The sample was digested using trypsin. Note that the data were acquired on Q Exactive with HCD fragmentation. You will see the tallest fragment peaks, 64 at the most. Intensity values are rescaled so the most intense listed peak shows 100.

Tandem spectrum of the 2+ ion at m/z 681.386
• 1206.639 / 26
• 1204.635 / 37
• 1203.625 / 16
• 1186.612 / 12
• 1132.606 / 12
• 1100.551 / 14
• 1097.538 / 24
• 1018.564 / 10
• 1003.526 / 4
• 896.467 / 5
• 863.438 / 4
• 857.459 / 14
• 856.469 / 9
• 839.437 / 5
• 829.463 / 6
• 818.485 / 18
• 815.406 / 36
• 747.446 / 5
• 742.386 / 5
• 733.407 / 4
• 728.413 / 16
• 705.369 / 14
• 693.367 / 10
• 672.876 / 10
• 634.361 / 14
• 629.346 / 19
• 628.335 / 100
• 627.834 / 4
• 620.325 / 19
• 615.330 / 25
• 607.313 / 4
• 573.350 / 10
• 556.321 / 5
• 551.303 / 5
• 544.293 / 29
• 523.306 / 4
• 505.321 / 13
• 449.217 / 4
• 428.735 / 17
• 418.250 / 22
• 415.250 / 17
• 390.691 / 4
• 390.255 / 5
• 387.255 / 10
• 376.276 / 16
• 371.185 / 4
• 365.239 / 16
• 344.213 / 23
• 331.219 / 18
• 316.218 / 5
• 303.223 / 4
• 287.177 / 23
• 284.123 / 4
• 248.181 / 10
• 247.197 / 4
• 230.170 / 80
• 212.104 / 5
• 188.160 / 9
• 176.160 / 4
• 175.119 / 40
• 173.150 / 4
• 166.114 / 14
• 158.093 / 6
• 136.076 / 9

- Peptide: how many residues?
  Number of residues: 8.

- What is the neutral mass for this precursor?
  Mass (neutral) 1360.757 Da, computed as (m/z − 1.00728) × 2.

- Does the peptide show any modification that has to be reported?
  Yes. What should be reported: a TMT 6/10/11-plex tag on the N-terminus and a TMT 6/10/11-plex tag on K8.

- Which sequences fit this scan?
  [TMT6plex]-NAEALEEK[TMT6plex]
P(correct): 0.99
Alternatives: none

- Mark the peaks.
  376.276 → y1 +K[TMT6plex]
505.321 → y2 +E
634.361 → y3 +E
747.446 → y4 +L
818.485 → y5 +A
1018.564 → y7 +AE
344.213 → b1 +[TMT6plex]-N
415.250 → b2 +A
544.293 → b3 +E
615.330 → b4 +A
728.413 → b5 +L
857.459 → b6 +E
316.218 → a1
387.255 → a2
829.463 → a6
672.876 → precursor-NH3++
230.170 → intact tag

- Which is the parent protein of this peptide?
  Protein diaphanous homolog 2 (DIAPH2, O60879), residues 687 to 694.

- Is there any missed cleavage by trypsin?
  None present.